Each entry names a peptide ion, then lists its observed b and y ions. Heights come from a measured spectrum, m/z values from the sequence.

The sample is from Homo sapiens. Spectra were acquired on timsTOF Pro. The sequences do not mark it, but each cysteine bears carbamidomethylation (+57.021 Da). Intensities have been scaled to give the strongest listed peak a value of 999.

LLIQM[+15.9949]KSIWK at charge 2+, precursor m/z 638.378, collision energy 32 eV
- peak_mz=227.175; ab=693; label=b2
- peak_mz=340.259; ab=354; label=b3
- peak_mz=661.403; ab=774; label=y5
- peak_mz=808.439; ab=999; label=y6
- peak_mz=936.497; ab=467; label=y7
- peak_mz=1049.581; ab=983; label=y8
- peak_mz=1162.665; ab=516; label=y9

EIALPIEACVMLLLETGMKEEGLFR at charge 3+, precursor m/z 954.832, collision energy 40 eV
- peak_mz=243.134; ab=379; label=b2
- peak_mz=314.171; ab=700; label=b3
- peak_mz=427.255; ab=517; label=b4
- peak_mz=524.308; ab=333; label=b5
- peak_mz=705.358; ab=115; label=y12²⁺
- peak_mz=883.963; ab=321; label=y15²⁺
- peak_mz=1009.514; ab=448; label=y8
- peak_mz=1113.552; ab=287; label=y19²⁺
- peak_mz=1167.583; ab=276; label=y10
- peak_mz=1170.094; ab=999; label=y20²⁺
- peak_mz=1218.620; ab=517; label=y21²⁺
- peak_mz=1275.162; ab=103; label=y22²⁺
- peak_mz=1296.625; ab=436; label=y11
- peak_mz=1310.681; ab=126; label=y23²⁺

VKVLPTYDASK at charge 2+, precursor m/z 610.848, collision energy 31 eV
- peak_mz=234.145; ab=388; label=y2
- peak_mz=305.182; ab=355; label=y3
- peak_mz=327.239; ab=471; label=b3
- peak_mz=420.209; ab=438; label=y4
- peak_mz=440.323; ab=726; label=b4
- peak_mz=583.272; ab=281; label=y5
- peak_mz=684.320; ab=462; label=y6
- peak_mz=781.373; ab=999; label=y7
- peak_mz=894.457; ab=892; label=y8
- peak_mz=916.514; ab=347; label=b8
- peak_mz=993.525; ab=471; label=y9
- peak_mz=1121.620; ab=99; label=y10

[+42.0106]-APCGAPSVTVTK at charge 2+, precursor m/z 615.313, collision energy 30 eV
- peak_mz=347.229; ab=999; label=y3
- peak_mz=448.277; ab=706; label=y4
- peak_mz=547.345; ab=844; label=y5
- peak_mz=782.350; ab=740; label=b8
- peak_mz=883.398; ab=620; label=b9
- peak_mz=1083.514; ab=620; label=b11

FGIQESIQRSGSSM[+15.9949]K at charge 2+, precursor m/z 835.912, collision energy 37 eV
- peak_mz=205.097; ab=633; label=b2
- peak_mz=294.148; ab=999; label=y2
- peak_mz=318.181; ab=872; label=b3
- peak_mz=381.180; ab=816; label=y3
- peak_mz=446.240; ab=141; label=b4
- peak_mz=612.266; ab=844; label=y6
- peak_mz=775.398; ab=732; label=b7
- peak_mz=1096.542; ab=563; label=y10
- peak_mz=1146.590; ab=310; label=b10

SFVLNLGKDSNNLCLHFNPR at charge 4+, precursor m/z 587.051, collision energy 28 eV
- peak_mz=235.108; ab=589; label=b2
- peak_mz=334.176; ab=500; label=b3
- peak_mz=386.215; ab=128; label=y3
- peak_mz=588.306; ab=807; label=b11²⁺
- peak_mz=743.846; ab=563; label=y12²⁺
- peak_mz=783.426; ab=577; label=y6
- peak_mz=836.405; ab=999; label=y14²⁺
- peak_mz=906.957; ab=500; label=b16²⁺

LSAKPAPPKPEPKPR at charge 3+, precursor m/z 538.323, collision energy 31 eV
- peak_mz=333.203; ab=340; label=b7²⁺
- peak_mz=426.259; ab=318; label=y7²⁺
- peak_mz=474.785; ab=379; label=y8²⁺
- peak_mz=497.308; ab=454; label=b5
- peak_mz=497.319; ab=416; label=y4
- peak_mz=523.311; ab=999; label=y9²⁺
- peak_mz=558.830; ab=424; label=y10²⁺
- peak_mz=568.345; ab=371; label=b6
- peak_mz=607.351; ab=363; label=b12²⁺
- peak_mz=607.356; ab=386; label=y11²⁺
- peak_mz=626.362; ab=908; label=y5
- peak_mz=723.415; ab=500; label=y6
- peak_mz=948.562; ab=83; label=y8
- peak_mz=1045.615; ab=166; label=y9
- peak_mz=1116.641; ab=159; label=b11